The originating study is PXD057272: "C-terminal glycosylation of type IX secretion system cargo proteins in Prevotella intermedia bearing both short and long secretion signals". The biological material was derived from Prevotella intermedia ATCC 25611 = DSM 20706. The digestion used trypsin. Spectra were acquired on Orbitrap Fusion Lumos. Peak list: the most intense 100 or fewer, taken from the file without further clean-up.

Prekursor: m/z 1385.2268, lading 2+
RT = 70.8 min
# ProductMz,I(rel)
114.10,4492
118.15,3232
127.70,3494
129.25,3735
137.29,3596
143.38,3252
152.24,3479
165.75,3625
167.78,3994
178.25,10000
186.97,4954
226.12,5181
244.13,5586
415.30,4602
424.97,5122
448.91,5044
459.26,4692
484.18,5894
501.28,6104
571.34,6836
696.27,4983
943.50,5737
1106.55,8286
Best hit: TIDKIITDFFEQIVYSLNQPTGAR (60%)
Measured neutral mass: 2768.439 Da
Peak annotations:
y10 1106.55
b5 571.34
y5 501.28
y9 943.50